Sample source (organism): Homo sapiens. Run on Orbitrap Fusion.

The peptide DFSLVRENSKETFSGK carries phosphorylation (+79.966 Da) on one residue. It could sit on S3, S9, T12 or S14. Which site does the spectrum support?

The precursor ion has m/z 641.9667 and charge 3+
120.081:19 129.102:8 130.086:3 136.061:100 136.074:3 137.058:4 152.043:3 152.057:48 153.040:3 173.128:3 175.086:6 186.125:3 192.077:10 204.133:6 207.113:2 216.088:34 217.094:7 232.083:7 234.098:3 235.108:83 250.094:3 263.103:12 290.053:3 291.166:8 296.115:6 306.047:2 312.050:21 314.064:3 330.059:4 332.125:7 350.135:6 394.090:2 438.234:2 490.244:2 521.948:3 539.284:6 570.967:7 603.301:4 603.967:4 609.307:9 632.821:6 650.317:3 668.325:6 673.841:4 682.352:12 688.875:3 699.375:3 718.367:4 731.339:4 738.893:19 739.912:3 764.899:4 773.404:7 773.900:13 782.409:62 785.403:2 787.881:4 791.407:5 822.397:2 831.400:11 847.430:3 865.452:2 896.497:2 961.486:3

The site is S9: DFSLVRENS(+79.97)KETFSGK. Fits S9, not T12: y5 at 539.284 and y6 at 668.325. The observation of y3 at 291.166, y5 at 539.284 and y6 at 668.325 is consistent with S9 and inconsistent with S14. Checked against b3 at 350.135, y12^2 at 731.339 and y13^2 at 787.881: S9 fits, no fit for S3.

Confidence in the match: high
Fragment annotation: 204.133 = y2, 291.166 = y3, 438.234 = y4, 539.284 = y5, 668.325 = y6, 731.339 = y12^2, 787.881 = y13^2, 831.400 = y14^2, 263.103 = b2, 350.135 = b3, 847.430 = b7, 129.102 = y1-H2O, 130.086 = y1-NH3, 186.125 = y2-H2O, 650.317 = y6-H2O, 865.452 = y8-H3PO4, 490.244 = y9-H3PO4^2, 632.821 = y11-H3PO4^2, 682.352 = y12-H3PO4^2, 738.893 = y13-H3PO4^2, 782.409 = y14-H3PO4^2, 822.397 = y14-H2O^2, 332.125 = b3-H2O, 235.108 = a2, 609.307 = precursor-H3PO4^3, 120.081 = F immonium